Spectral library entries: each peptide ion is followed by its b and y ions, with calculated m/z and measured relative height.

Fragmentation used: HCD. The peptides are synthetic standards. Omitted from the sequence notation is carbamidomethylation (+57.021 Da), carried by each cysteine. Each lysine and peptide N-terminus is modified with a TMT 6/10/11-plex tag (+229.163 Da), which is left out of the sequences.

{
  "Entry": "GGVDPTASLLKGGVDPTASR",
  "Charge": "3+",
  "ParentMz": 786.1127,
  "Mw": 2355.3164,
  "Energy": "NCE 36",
  "peak_list": {"175.119": [6, "y(1)+"], "262.151": [1, "y(2)+"], "287.192": [2, "b(1)+"], "344.213": [2, "b(2)+"], "443.282": [5, "b(3)+"], "531.289": [100, "y(5)+"], "558.308": [58, "b(4)+"], "608.846": [3, "y(10)++"], "646.315": [2, "y(6)+"], "665.388": [3, "y(11)++"], "721.930": [2, "y(12)++"], "749.456": [11, "b(11)++"], "756.409": [2, "b(6)+"], "765.446": [3, "y(13)++"], "777.966": [3, "b(12)++"], "800.965": [2, "y(14)++"], "802.405": [2, "y(8)+"], "806.477": [3, "b(13)++"], "827.446": [3, "b(7)+"], "856.011": [3, "b(14)++"], "859.427": [8, "y(9)+"], "900.015": [30, "y(16)++"], "913.525": [65, "b(15)++"], "957.528": [2, "y(17)++"], "1012.575": [1, "b(17)++"], "1027.562": [3, "b(9)+"], "1035.573": [1, "y(19)++"], "1048.094": [1, "b(18)++"], "1091.610": [3, "b(19)++"], "1140.646": [2, "b(10)+"], "1216.685": [3, "y(10)+"], "1329.769": [2, "y(11)+"]}
}

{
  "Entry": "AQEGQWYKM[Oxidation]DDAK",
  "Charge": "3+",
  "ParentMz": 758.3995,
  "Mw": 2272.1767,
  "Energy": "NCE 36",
  "peak_list": {"301.207": [29, "b(1)+"], "376.276": [24, "y(1)+"], "429.266": [24, "b(2)+"], "447.313": [100, "y(2)+"], "558.308": [29, "b(3)+"], "562.340": [47, "y(3)+"], "615.330": [12, "b(4)+"], "677.367": [18, "y(4)+"], "725.398": [29, "b(8)++"], "743.389": [35, "b(5)+"], "856.429": [6, "b(10)++"], "913.943": [6, "b(11)++"], "929.468": [24, "b(6)+"], "1092.531": [12, "b(7)+"]}
}

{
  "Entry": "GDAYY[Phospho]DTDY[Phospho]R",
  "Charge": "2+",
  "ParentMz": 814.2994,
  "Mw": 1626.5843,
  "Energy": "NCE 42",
  "peak_list": {"175.119": [26, "y(1)+"], "287.192": [8, "b(1)+"], "402.219": [50, "b(2)+"], "418.149": [100, "y(2)+"], "473.256": [22, "b(3)+"], "533.176": [4, "y(3)+"], "634.223": [17, "y(4)+"], "636.319": [22, "b(4)+"], "749.250": [2, "y(5)+"], "879.349": [4, "b(5)+"], "994.376": [9, "b(6)+"], "1210.450": [4, "b(8)+"], "1226.380": [3, "y(8)+"]}
}

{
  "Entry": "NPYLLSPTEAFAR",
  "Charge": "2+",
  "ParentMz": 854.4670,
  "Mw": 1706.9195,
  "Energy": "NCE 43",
  "peak_list": {"175.119": [44, "y(1)+"], "246.156": [8, "y(2)+"], "344.213": [100, "b(1)+"], "393.224": [5, "y(3)+"], "441.266": [19, "b(2)+"], "464.262": [37, "y(4)+"], "593.304": [7, "y(5)+"], "604.329": [38, "b(3)+"], "717.413": [35, "b(4)+"], "791.405": [19, "y(7)+"], "830.497": [21, "b(5)+"], "878.437": [20, "y(8)+"], "917.529": [14, "b(6)+"], "991.521": [16, "y(9)+"], "1104.605": [13, "y(10)+"], "1267.668": [7, "y(11)+"], "1364.721": [26, "y(12)+"]}
}

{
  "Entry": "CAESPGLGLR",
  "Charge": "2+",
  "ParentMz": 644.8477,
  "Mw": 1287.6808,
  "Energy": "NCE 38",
  "peak_list": {"175.119": [100, "y(1)+"], "288.203": [5, "y(2)+"], "345.224": [10, "y(3)+"], "390.201": [57, "b(1)+"], "458.309": [5, "y(4)+"], "461.238": [25, "b(2)+"], "515.330": [5, "y(5)+"], "590.281": [63, "b(3)+"], "612.383": [34, "y(6)+"], "677.313": [63, "b(4)+"], "699.415": [52, "y(7)+"], "774.365": [2, "b(5)+"], "828.457": [13, "y(8)+"], "831.387": [45, "b(6)+"], "899.495": [30, "y(9)+"], "944.471": [16, "b(7)+"], "1001.492": [30, "b(8)+"], "1114.576": [12, "b(9)+"]}
}

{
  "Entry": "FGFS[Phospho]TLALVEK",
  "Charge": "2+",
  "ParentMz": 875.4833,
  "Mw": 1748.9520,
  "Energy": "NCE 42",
  "peak_list": {"376.276": [100, "y(1)+"], "377.239": [61, "b(1)+"], "434.260": [53, "b(2)+"], "505.318": [76, "y(2)+"], "581.328": [35, "b(3)+"], "604.387": [47, "y(3)+"], "717.471": [38, "y(4)+"], "788.508": [37, "y(5)+"], "901.592": [16, "y(6)+"], "1002.640": [13, "y(7)+"]}
}

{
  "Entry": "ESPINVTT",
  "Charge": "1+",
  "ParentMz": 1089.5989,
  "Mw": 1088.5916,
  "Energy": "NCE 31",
  "peak_list": {"221.113": [3, "y(2)+"], "359.213": [58, "b(1)+"], "446.245": [100, "b(2)+"], "543.298": [12, "b(3)+"], "644.361": [5, "y(6)+"], "656.382": [40, "b(4)+"], "770.425": [88, "b(5)+"], "869.493": [30, "b(6)+"], "970.541": [6, "b(7)+"]}
}

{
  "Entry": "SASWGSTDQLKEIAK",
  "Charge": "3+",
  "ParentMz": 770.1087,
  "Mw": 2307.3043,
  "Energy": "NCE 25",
  "peak_list": {"317.202": [10, "b(1)+"], "376.276": [18, "y(1)+"], "388.239": [9, "b(2)+"], "447.313": [17, "y(2)+"], "475.271": [10, "b(3)+"], "523.852": [11, "y(5)++"], "560.397": [13, "y(3)+"], "580.394": [7, "y(6)++"], "644.424": [100, "y(7)++"], "661.351": [8, "b(4)+"], "689.440": [13, "y(4)+"], "701.937": [4, "y(8)++"], "752.461": [5, "y(9)++"], "795.977": [5, "y(10)++"], "805.404": [3, "b(6)+"], "810.443": [22, "b(11)++"], "824.488": [17, "y(11)++"], "874.965": [21, "b(12)++"], "906.452": [2, "b(7)+"], "917.527": [10, "y(12)++"], "931.507": [15, "b(13)++"], "961.043": [13, "y(13)++"], "967.025": [14, "b(14)++"], "996.562": [13, "y(14)++"], "1021.479": [41, "b(8)+"], "1046.697": [4, "y(5)+"], "1149.537": [4, "b(9)+"], "1262.621": [2, "b(10)+"]}
}

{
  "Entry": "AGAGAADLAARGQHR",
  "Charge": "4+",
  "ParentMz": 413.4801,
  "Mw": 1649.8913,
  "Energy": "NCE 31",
  "peak_list": {"175.119": [16, "y(1)+"], "301.207": [3, "b(1)+"], "303.511": [2, "y(8)+++"], "312.178": [1, "y(2)+"], "358.229": [15, "b(2)+"], "362.702": [17, "y(6)++"], "389.211": [1, "y(11)+++"], "398.220": [63, "y(7)++"], "429.266": [23, "b(3)+"], "454.762": [75, "y(8)++"], "486.287": [82, "b(4)+"], "497.258": [5, "y(4)+"], "512.276": [100, "y(9)++"], "547.794": [72, "y(10)++"], "557.324": [59, "b(5)+"], "583.313": [8, "y(11)++"], "611.824": [7, "y(12)++"], "628.362": [6, "b(6)+"], "743.389": [14, "b(7)+"]}
}

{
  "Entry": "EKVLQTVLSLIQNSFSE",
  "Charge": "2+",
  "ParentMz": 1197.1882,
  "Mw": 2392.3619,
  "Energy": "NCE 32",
  "peak_list": {"235.092": [6, "y(2)+"], "359.213": [5, "b(1)+"], "382.161": [6, "y(3)+"], "469.193": [3, "y(4)+"], "583.236": [4, "y(5)+"], "685.445": [61, "b(8)++"], "711.294": [11, "y(6)+"], "716.471": [10, "b(2)+"], "728.961": [100, "b(9)++"], "785.503": [32, "b(10)++"], "815.539": [16, "b(3)+"], "824.378": [3, "y(7)+"], "842.045": [37, "b(11)++"], "906.074": [25, "b(12)++"], "928.623": [13, "b(4)+"], "963.095": [9, "b(13)++"], "1006.611": [13, "b(14)++"], "1056.682": [13, "b(5)+"], "1157.729": [13, "b(6)+"], "1256.798": [17, "b(7)+"], "1369.882": [15, "b(8)+"], "1456.914": [8, "b(9)+"], "1569.998": [5, "b(10)+"], "1683.082": [5, "b(11)+"]}
}

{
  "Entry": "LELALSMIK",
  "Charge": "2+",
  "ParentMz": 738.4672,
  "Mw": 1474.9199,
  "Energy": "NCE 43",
  "peak_list": {"343.254": [47, "b(1)+"], "376.276": [71, "y(1)+"], "472.297": [100, "b(2)+"], "489.360": [29, "y(2)+"], "585.381": [54, "b(3)+"], "620.400": [17, "y(3)+"], "656.418": [68, "b(4)+"], "707.432": [35, "y(4)+"], "769.502": [29, "b(5)+"], "820.516": [17, "y(5)+"], "856.534": [31, "b(6)+"], "891.553": [15, "y(6)+"], "987.575": [8, "b(7)+"], "1004.638": [9, "y(7)+"], "1100.659": [4, "b(8)+"], "1133.680": [7, "y(8)+"]}
}

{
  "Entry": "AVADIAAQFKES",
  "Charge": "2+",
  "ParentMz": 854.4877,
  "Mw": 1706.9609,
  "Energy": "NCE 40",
  "peak_list": {"301.207": [66, "b(1)+"], "400.276": [34, "b(2)+"], "471.313": [18, "b(3)+"], "561.821": [7, "y(8)++"], "586.340": [100, "b(4)+"], "592.350": [15, "y(3)+"], "699.424": [24, "b(5)+"], "737.445": [5, "b(10)++"], "739.419": [16, "y(4)+"], "770.461": [26, "b(6)+"], "801.966": [2, "b(11)++"], "841.498": [15, "b(7)+"], "867.477": [6, "y(5)+"], "938.514": [10, "y(6)+"], "969.557": [11, "b(8)+"], "1009.552": [10, "y(7)+"], "1116.625": [4, "b(9)+"], "1122.636": [8, "y(8)+"], "1237.663": [3, "y(9)+"], "1308.700": [4, "y(10)+"], "1407.768": [1, "y(11)+"]}
}